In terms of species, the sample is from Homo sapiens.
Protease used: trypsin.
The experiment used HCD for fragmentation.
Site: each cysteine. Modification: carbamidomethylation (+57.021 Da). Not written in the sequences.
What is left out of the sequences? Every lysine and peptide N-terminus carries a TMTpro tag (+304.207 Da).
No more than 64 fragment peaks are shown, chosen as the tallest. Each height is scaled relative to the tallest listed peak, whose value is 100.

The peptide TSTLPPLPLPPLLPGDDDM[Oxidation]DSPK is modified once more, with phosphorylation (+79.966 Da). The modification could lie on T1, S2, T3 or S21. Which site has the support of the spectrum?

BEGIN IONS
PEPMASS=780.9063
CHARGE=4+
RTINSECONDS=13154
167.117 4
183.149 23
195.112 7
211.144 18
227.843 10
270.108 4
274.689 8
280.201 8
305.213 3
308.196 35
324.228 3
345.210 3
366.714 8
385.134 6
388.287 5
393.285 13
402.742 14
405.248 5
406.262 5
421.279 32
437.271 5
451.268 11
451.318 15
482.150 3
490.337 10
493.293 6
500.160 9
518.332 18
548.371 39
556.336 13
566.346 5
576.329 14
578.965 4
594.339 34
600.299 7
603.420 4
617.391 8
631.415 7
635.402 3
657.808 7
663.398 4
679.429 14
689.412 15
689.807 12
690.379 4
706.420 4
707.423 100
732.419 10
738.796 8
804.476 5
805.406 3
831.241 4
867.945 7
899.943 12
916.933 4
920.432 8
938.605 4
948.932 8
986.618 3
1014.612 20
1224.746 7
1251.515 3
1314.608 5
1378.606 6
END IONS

Fits S21, not T3: b3 at 594.339, b4 at 707.423 and b7 at 1014.612. S21, not S2, is consistent with b3 at 594.339, b4 at 707.423 and b7 at 1014.612. With the modification on S21 there is a fit to b3 at 594.339, b4 at 707.423 and b7 at 1014.612; with it on T1 there is not. The site is S21, that is, TSTLPPLPLPPLLPGDDDM[Oxidation]DS[Phospho]PK.

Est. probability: 0.99
Annotated peaks: 167.117 = int PP-CO, 183.149 = int LP-CO, 195.112 = int PP, 211.144 = int LP, 270.108 = int PGD, 274.689 = y2(2+), 305.213 = tag ion, 308.196 = int LPP, 324.228 = int LPL, 366.714 = y4-H3PO4(2+), 385.134 = int PGDD, 405.248 = int PPLP, 406.262 = b1, 421.279 = int LPPL, 451.318 = y1, 493.293 = b2, 500.160 = int PGDDD, 518.332 = int PPLPL, 548.371 = y2, 566.346 = a3, 576.329 = b3-H2O, 594.339 = b3, 617.391 = y3-H3PO4, 631.415 = int PLPPLL, 679.429 = a4, 689.412 = b4-H2O, 689.807 = y10-H3PO4(2+), 707.423 = b4, 732.419 = y4-H3PO4, 738.796 = y10(2+), 804.476 = b5, 899.943 = y14-H3PO4(2+), 916.933 = y14-CH4SO(2+), 948.932 = y14(2+), 986.618 = a7, 1014.612 = b7, 1224.746 = b9, 1378.606 = y10-H3PO4